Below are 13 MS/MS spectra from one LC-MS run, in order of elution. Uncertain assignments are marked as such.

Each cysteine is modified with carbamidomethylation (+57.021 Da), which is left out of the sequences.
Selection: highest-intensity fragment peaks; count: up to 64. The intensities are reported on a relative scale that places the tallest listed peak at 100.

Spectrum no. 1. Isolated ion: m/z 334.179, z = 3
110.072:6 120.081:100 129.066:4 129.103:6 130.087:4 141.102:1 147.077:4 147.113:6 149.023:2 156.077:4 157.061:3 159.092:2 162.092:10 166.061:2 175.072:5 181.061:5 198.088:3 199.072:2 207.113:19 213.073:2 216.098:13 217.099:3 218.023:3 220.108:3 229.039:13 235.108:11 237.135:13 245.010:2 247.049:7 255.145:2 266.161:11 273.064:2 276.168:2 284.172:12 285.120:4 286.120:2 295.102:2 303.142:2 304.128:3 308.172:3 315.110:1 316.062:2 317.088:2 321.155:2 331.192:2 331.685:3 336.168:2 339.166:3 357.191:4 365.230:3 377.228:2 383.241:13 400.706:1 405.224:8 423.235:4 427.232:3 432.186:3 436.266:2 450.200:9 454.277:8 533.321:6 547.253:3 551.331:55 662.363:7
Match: FSSQPAVHK 99%
Molecular formula: C45H69N13O13 | Calculated mass: 999.5138 Da | Cleavages seen: 7 of 8 | From protein: Fibroblast growth factor receptor 2 (FGFR2, P21802) | Position in protein: 409-417 | Order taken from the database: S3-Q4
Marked peaks:
* 110.072 = H immonium
* 120.081 = F immonium
* 129.103 = y1-H2O
* 130.087 = y1-NH3
* 147.077 = int. SS-CO
* 147.113 = y1
* 157.061 = int. SS-H2O
* 175.072 = int. SS
* 198.088 = int. SQ-H2O
* 207.113 = a2
* 216.098 = int. SQ
* 217.099 = b2-H2O
* 235.108 = b2
* 237.135 = int. VH
* 266.161 = y2-H2O
* 276.168 = y5++
* 284.172 = y2
* 304.128 = b3-H2O
* 308.172 = int. AVH
* 331.685 = y6-NH3++
* 365.230 = y3-H2O
* 383.241 = y3
* 405.224 = int. PAVH
* 427.232 = y8++
* 432.186 = b4-H2O
* 436.266 = y4-H2O
* 450.200 = b4
* 454.277 = y4
* 547.253 = b5
* 551.331 = y5
* 662.363 = y6-NH3

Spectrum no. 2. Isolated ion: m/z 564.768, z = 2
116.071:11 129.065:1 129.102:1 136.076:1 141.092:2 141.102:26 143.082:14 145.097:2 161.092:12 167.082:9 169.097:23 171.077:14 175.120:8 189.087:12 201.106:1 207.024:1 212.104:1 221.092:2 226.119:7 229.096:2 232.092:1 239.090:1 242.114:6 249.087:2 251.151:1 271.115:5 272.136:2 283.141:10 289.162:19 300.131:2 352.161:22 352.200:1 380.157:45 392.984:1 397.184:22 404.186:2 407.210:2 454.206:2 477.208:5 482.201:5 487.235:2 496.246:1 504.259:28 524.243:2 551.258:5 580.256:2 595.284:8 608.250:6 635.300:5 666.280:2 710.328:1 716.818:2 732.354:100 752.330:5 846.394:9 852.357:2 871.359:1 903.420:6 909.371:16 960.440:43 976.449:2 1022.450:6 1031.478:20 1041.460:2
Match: PAGGNPMPTMR 99%
Molecular formula: C46H77N15O14S2 | Calculated mass: 1127.5216 Da | Cleavages seen: 9 of 10 | From protein: Fibroblast growth factor receptor 2 (FGFR2, P21802) | Position in protein: 180-190 | Order taken from the database: T9-M10
Marked peaks:
* 129.065 = int. AG
* 141.102 = a2
* 169.097 = b2
* 175.120 = y1
* 212.104 = int. NP
* 226.119 = b3
* 283.141 = b4
* 300.131 = int. AGGN
* 380.157 = b5-NH3
* 397.184 = b5
* 407.210 = y3
* 477.208 = b6-NH3
* 487.235 = y4-NH3
* 504.259 = y4
* 608.250 = b7-NH3
* 635.300 = y5
* 732.354 = y6
* 846.394 = y7
* 903.420 = y8
* 960.440 = y9
* 1031.478 = y10

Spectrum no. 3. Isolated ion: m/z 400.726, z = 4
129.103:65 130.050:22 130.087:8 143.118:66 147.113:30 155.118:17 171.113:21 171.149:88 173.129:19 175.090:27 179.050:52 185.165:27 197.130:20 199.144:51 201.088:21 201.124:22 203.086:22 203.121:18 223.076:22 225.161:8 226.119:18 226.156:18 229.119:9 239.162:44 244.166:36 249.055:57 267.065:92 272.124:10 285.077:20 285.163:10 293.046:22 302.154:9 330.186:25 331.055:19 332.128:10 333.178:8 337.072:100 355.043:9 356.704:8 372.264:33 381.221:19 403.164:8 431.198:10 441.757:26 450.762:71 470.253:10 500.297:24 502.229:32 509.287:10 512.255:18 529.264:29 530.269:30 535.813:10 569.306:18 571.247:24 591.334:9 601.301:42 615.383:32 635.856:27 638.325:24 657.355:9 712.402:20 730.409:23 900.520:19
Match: VVMAEAVGIDKDKPK 99%
Molecular formula: C70H122N18O22S | Calculated mass: 1598.8702 Da | Cleavages seen: 10 of 14 | From protein: Fibroblast growth factor receptor 2 (FGFR2, P21802) | Position in protein: 495-509 | Order taken from the database: A4-E5, G8-I9, K11-D12
Marked peaks:
* 129.103 = y1-H2O
* 130.087 = y1-NH3
* 147.113 = y1
* 171.149 = a2
* 199.144 = b2
* 226.156 = y2-H2O
* 244.166 = y2
* 272.124 = int. AEA
* 302.154 = int. VMA
* 330.186 = b3
* 332.128 = int. MAE
* 356.704 = y6-H2O++
* 372.264 = y3
* 403.164 = int. MAEA
* 431.198 = int. VMAE
* 441.757 = y8-H2O++
* 450.762 = y8++
* 500.297 = y9++
* 512.255 = b5-H2O
* 530.269 = b5
* 535.813 = y10++
* 591.334 = y11-H2O++
* 601.301 = b6
* 615.383 = y5
* 635.856 = y12++
* 712.402 = y6-H2O
* 730.409 = y6
* 900.520 = y8

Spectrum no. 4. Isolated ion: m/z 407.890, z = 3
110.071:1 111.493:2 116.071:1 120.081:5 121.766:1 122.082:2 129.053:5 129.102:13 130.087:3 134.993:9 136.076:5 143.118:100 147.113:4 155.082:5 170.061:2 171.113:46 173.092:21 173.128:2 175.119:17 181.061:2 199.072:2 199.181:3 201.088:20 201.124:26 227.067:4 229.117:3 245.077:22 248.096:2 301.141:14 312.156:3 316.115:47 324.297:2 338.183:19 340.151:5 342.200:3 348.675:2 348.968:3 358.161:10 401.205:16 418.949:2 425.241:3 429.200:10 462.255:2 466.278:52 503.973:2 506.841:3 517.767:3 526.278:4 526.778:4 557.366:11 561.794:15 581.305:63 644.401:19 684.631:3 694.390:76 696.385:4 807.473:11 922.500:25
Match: VAEDILDKYR 99%
Molecular formula: C54H88N14O18 | Calculated mass: 1220.6401 Da | Cleavages seen: 9 of 9 | From protein: GTPase-activating protein and VPS9 domain-containing protein 1 (GAPVD1, Q14C86) | Position in protein: 1028-1037 | Order taken from the database: none
Marked peaks:
* 136.076 = Y immonium
* 143.118 = a2
* 171.113 = b2
* 173.092 = int. AE-CO
* 175.119 = y1
* 201.088 = int. AE
* 201.124 = int. DI-CO
* 227.067 = int. ED-H2O
* 229.117 = int. DI
* 245.077 = int. ED
* 316.115 = int. AED
* 338.183 = y2
* 340.151 = int. EDI-H2O
* 342.200 = int. DIL
* 358.161 = int. EDI
* 429.200 = int. AEDI
* 466.278 = y3
* 517.767 = y8-NH3++
* 526.278 = y8++
* 526.778 = y8++ isotope
* 561.794 = y9++
* 581.305 = y4
* 694.390 = y5
* 807.473 = y6
* 922.500 = y7

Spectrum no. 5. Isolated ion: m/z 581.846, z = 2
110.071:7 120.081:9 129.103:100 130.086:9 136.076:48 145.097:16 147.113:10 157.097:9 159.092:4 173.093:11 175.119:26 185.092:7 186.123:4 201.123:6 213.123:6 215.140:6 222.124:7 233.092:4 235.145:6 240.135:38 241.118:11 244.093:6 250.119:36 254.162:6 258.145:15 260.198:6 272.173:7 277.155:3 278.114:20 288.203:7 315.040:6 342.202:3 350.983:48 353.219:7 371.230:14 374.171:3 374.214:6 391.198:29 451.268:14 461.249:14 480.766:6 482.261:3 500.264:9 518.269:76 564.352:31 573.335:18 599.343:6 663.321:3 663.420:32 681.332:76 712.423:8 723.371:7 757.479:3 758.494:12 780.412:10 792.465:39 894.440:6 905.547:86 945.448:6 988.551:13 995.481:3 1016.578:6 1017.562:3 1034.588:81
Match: KEIEVLYIR 99%
Molecular formula: C54H91N13O15 | Calculated mass: 1161.6758 Da | Cleavages seen: 8 of 8 | From protein: Fibroblast growth factor receptor 2 (FGFR2, P21802) | Position in protein: 322-330 | Order taken from the database: none
Marked peaks:
* 136.076 = Y immonium
* 175.119 = y1
* 240.135 = b2-H2O
* 241.118 = b2-NH3
* 258.145 = b2
* 277.155 = int. LY
* 288.203 = y2
* 342.202 = int. IEV
* 353.219 = b3-H2O
* 371.230 = b3
* 451.268 = y3
* 482.261 = b4-H2O
* 564.352 = y4
* 573.335 = parent-NH3++
* 599.343 = b5
* 663.420 = y5
* 712.423 = b6
* 792.465 = y6
* 905.547 = y7
* 1016.578 = y8-H2O
* 1017.562 = y8-NH3
* 1034.588 = y8

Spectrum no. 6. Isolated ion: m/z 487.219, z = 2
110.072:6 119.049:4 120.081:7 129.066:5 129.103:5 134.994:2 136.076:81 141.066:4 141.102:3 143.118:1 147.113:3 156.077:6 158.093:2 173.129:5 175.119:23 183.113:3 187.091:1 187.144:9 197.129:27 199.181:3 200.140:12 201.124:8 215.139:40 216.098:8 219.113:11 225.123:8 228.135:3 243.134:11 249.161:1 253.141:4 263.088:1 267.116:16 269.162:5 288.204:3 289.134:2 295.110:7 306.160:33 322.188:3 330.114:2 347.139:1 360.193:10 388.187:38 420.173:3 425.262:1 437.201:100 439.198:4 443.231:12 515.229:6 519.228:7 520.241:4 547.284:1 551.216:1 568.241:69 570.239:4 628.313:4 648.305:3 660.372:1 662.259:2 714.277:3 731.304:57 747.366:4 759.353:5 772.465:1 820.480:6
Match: ELYMMMR 99%
Molecular formula: C41H68N10O11S3 | Calculated mass: 972.4231 Da | Cleavages seen: 5 of 6 | Order taken from the database: E1-L2
Marked peaks:
* 136.076 = Y immonium
* 158.093 = y1-NH3
* 175.119 = y1
* 215.139 = a2
* 225.123 = b2-H2O
* 243.134 = b2
* 263.088 = int. MM
* 267.116 = int. YM-CO
* 289.134 = y2-NH3
* 295.110 = int. YM
* 306.160 = y2
* 388.187 = b3-H2O
* 420.173 = y3-NH3
* 437.201 = y3
* 519.228 = b4-H2O
* 551.216 = y4-NH3
* 568.241 = y4
* 714.277 = y5-NH3
* 731.304 = y5

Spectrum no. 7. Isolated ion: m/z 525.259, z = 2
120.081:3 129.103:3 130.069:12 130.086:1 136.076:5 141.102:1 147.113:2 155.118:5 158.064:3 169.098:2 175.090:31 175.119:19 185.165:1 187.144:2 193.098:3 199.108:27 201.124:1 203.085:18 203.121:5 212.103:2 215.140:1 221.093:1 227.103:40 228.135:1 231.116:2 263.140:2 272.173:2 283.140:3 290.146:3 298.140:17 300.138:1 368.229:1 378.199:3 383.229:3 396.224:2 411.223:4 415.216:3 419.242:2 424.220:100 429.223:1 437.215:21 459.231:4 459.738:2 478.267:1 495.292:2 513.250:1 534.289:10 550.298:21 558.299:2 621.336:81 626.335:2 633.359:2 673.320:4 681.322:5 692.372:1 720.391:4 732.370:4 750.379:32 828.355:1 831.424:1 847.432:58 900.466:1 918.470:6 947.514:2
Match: MAPEALFDR 99%
Molecular formula: C46H72N12O14S | Calculated mass: 1048.5012 Da | Cleavages seen: 8 of 8 | Order taken from the database: none
Marked peaks:
* 120.081 = F immonium
* 141.102 = int. AP-CO
* 169.098 = int. AP
* 175.090 = a2
* 175.119 = y1
* 199.108 = int. PE-CO
* 203.085 = b2
* 227.103 = int. PE
* 290.146 = y2
* 298.140 = int. APE
* 300.138 = b3
* 411.223 = int. PEAL
* 415.216 = y7-H2O++
* 424.220 = y7++
* 437.215 = y3
* 459.738 = y8++
* 550.298 = y4
* 621.336 = y5
* 673.320 = int. PEALFD
* 732.370 = y6-H2O
* 750.379 = y6
* 847.432 = y7
* 900.466 = y8-H2O
* 918.470 = y8

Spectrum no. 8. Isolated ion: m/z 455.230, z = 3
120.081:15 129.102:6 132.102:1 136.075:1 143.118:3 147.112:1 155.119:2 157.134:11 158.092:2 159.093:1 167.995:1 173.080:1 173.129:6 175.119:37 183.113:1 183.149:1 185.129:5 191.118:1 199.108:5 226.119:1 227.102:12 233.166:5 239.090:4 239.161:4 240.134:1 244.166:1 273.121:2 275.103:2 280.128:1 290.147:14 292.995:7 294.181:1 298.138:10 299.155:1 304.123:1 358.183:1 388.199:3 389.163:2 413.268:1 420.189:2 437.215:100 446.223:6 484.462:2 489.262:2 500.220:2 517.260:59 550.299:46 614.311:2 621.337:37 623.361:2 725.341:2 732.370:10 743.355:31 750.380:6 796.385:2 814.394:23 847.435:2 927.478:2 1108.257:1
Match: KWMAPEALFDR 90%
Molecular formula: C63H94N16O16S | Calculated mass: 1362.6754 Da | Cleavages seen: 9 of 10 | Order taken from the database: K1-W2
Marked peaks:
* 120.081 = F immonium
* 157.134 = int. AL-CO
* 158.092 = b2++
* 159.093 = W immonium
* 175.119 = y1
* 185.129 = int. AL
* 199.108 = int. PE-CO
* 227.102 = int. PE
* 273.121 = y2-NH3
* 280.128 = int. APE-H2O
* 290.147 = y2
* 298.138 = int. APE
* 389.163 = int. WMA
* 420.189 = y3-NH3
* 437.215 = y3
* 446.223 = b3
* 489.262 = a4
* 517.260 = b4
* 550.299 = y4
* 614.311 = b5
* 621.337 = y5
* 725.341 = b6-H2O
* 732.370 = y6-H2O
* 743.355 = b6
* 750.380 = y6
* 796.385 = b7-H2O
* 814.394 = b7
* 847.435 = y7
* 927.478 = b8

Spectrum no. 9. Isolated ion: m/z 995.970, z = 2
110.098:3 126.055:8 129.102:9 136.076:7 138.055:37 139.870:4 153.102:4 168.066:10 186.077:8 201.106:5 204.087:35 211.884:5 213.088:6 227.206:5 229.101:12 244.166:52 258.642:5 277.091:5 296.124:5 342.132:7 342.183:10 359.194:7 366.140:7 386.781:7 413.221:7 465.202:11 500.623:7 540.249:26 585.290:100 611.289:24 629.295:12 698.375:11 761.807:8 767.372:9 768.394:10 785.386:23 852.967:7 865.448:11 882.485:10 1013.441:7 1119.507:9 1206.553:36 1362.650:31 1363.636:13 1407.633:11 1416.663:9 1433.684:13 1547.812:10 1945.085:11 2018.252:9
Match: DTPMLAGVSEYELPEDPK 90%
Molecular formula: C87H135N19O32S | Calculated mass: 1989.9241 Da | Cleavages seen: 8 of 17 | From protein: Fibroblast growth factor receptor 2 (FGFR2, P21802) | Position in protein: 456-473 | Order taken from the database: D1-L5, G7-V8, E10-E12, P14-E15, P17-K18
Marked peaks:
* 129.102 = y1-H2O
* 136.076 = Y immonium
* 201.106 = int. PM-CO
* 213.088 = int. DP
* 229.101 = int. PM
* 244.166 = y2
* 296.124 = b3-H2O
* 342.132 = int. PED
* 342.183 = int. PML
* 359.194 = y3
* 413.221 = int. PMLA
* 540.249 = b5-H2O
* 585.290 = y5
* 611.289 = b6-H2O
* 629.295 = b6
* 698.375 = y6
* 767.372 = b8-H2O
* 785.386 = b8
* 1119.507 = y9
* 1206.553 = y10
* 1362.650 = y12
* 1416.663 = y13-NH3
* 1433.684 = y13

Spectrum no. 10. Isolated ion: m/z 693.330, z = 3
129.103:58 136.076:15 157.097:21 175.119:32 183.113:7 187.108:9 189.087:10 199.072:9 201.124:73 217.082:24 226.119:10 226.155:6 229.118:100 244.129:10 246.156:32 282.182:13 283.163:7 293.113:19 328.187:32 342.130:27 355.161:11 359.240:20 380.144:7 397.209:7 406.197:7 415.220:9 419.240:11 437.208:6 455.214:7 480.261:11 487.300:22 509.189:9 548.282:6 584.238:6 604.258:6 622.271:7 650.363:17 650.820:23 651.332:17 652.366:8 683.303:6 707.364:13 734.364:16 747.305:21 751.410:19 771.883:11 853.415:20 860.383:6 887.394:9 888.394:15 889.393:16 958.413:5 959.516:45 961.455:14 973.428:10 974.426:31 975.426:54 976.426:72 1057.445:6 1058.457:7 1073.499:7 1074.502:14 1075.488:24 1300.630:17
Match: GVSEYELPEDPKWEFPR 90%
Molecular formula: C96H136N22O30 | Calculated mass: 2076.9793 Da | Cleavages seen: 11 of 16 | From protein: Fibroblast growth factor receptor 2 (FGFR2, P21802) | Position in protein: 462-478 | Order taken from the database: G1-V2, P8-D10, P11-K12, F15-P16
Marked peaks:
* 129.103 = a2
* 136.076 = Y immonium
* 157.097 = b2
* 175.119 = y1
* 226.119 = b3-H2O
* 244.129 = b3
* 342.130 = int. PED
* 355.161 = b4-H2O
* 380.144 = int. SEY
* 406.197 = int. YEL
* 419.240 = y3
* 455.214 = int. LPED
* 480.261 = y7++
* 509.189 = int. SEYE
* 548.282 = y4
* 650.820 = y10++
* 707.364 = y11++
* 734.364 = y5
* 771.883 = y12++
* 853.415 = y13++
* 959.516 = y7
* 961.455 = y15++
* 1300.630 = y10

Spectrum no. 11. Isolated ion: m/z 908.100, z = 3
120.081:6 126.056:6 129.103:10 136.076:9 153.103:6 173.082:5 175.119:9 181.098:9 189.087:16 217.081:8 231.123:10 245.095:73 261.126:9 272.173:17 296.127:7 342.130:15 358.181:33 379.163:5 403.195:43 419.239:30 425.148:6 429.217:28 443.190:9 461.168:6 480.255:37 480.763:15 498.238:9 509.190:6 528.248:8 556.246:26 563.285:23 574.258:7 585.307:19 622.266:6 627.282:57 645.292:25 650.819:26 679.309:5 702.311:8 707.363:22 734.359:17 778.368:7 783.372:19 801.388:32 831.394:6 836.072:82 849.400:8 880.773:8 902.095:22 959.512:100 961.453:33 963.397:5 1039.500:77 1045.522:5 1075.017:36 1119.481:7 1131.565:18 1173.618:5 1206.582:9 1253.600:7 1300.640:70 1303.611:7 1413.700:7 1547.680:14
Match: DTPM(+15.99)LAGVSEYELPEDPKWEFPR 99%
Molecular formula: C123H180N28O40S | Calculated mass: 2721.2632 Da | Cleavages seen: 13 of 22 | From protein: Fibroblast growth factor receptor 2 (FGFR2, P21802) | Position in protein: 456-478 | Order taken from the database: D1-T2, P3-M4, S9-E12, P14-D16, P17-K18, W19-E20
Marked peaks:
* 120.081 = F immonium
* 136.076 = Y immonium
* 175.119 = y1
* 189.087 = a2
* 217.081 = b2
* 245.095 = int. PM(+15.99)
* 261.126 = int. M(+15.99)L
* 272.173 = y2
* 296.127 = b3-H2O
* 342.130 = int. PED
* 358.181 = int. PM(+15.99)L
* 419.239 = y3
* 429.217 = int. PM(+15.99)LA
* 461.168 = b4
* 480.255 = y7++
* 509.190 = int. SEYE
* 556.246 = b5-H2O
* 574.258 = b5
* 585.307 = int. PM(+15.99)LAGV
* 627.282 = b6-H2O
* 645.292 = b6
* 650.819 = y10++
* 702.311 = b7
* 707.363 = y11++
* 734.359 = y5
* 783.372 = b8-H2O
* 801.388 = b8
* 836.072 = y21+++
* 902.095 = parent-H2O+++
* 959.512 = y7
* 961.453 = y15++
* 1039.500 = y17++
* 1075.017 = y18++
* 1131.565 = y19++
* 1253.600 = y21++
* 1300.640 = y10
* 1413.700 = y11

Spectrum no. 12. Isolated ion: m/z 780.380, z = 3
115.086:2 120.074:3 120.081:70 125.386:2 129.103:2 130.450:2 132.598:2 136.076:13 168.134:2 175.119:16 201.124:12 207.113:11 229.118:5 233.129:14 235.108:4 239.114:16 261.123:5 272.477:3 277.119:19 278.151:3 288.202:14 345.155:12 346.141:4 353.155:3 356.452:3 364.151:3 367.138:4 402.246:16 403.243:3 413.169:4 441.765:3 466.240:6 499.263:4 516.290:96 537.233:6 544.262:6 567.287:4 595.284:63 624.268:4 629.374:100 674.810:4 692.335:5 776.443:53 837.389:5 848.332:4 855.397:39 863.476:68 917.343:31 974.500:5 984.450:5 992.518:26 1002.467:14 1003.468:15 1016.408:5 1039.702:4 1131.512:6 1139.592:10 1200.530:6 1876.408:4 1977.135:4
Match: STRTHN(+0.98)LEPYFESFINNLR 50%; alternatively STRTHNLEPYFESFINNLR via the M+1 peak 40%
The extra dalton could be deamidation or an isotope peak.
From protein: Keratin, type II cytoskeletal 1 (KRT1, P04264) | Position in protein: 221-239
Marked peaks under the best match:
* 120.081 = F immonium
* 136.076 = Y immonium
* 175.119 = y1
* 201.124 = int. N(+0.98)L-CO
* 207.113 = int. SF-CO
* 229.118 = int. N(+0.98)L
* 233.129 = int. PY-CO
* 235.108 = int. SF
* 239.114 = int. TH
* 261.123 = int. PY
* 277.119 = int. FE
* 288.202 = y2
* 346.141 = int. FES-H2O
* 364.151 = int. FES
* 402.246 = y3
* 499.263 = y4-NH3
* 516.290 = y4
* 537.233 = int. EPYF
* 624.268 = int. PYFES
* 629.374 = y5
* 776.443 = y6
* 863.476 = y7
* 974.500 = y8-H2O
* 992.518 = y8
* 1139.592 = y9

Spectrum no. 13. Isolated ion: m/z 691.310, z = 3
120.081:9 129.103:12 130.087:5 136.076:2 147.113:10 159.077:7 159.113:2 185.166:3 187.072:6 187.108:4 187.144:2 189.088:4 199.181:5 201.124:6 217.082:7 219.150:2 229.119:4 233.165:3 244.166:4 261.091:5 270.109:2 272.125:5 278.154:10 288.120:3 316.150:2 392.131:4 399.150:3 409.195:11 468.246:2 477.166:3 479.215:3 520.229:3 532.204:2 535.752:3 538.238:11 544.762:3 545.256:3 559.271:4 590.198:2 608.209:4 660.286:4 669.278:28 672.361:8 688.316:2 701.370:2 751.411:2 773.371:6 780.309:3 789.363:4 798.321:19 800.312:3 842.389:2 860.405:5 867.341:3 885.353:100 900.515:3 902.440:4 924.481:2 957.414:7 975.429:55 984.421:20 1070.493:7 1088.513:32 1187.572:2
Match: DATEKDLSDLVSEMEMMK 99%
Molecular formula: C84H142N20O34S3 | Calculated mass: 2070.9159 Da | Cleavages seen: 15 of 17 | From protein: Fibroblast growth factor receptor 2 (FGFR2, P21802) | Position in protein: 522-539 | Order taken from the database: D1-A2, E4-K5
Marked peaks:
* 129.103 = y1-H2O
* 130.087 = y1-NH3
* 147.113 = y1
* 159.077 = a2
* 159.113 = int. VS-CO
* 187.072 = b2
* 187.108 = int. VS
* 189.088 = int. SE-CO
* 201.124 = int. LS
* 217.082 = int. SE
* 229.119 = int. DL
* 261.091 = int. EM
* 270.109 = b3-H2O
* 278.154 = y2
* 288.120 = b3
* 316.150 = int. DLS
* 392.131 = int. MEM
* 399.150 = b4-H2O
* 409.195 = y3
* 477.166 = int. SEME
* 479.215 = b9-H2O++
* 520.229 = y4-H2O
* 535.752 = b10-H2O++
* 538.238 = y4
* 544.762 = b10++
* 545.256 = b5
* 660.286 = b6
* 669.278 = y5
* 773.371 = b7
* 780.309 = y6-H2O
* 798.321 = y6
* 842.389 = b8-H2O
* 860.405 = b8
* 867.341 = y7-H2O
* 885.353 = y7
* 957.414 = b9-H2O
* 975.429 = b9
* 984.421 = y8
* 1088.513 = b10
* 1187.572 = b11

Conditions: Sampled organism(s): Homo sapiens. The fragmentation method was HCD.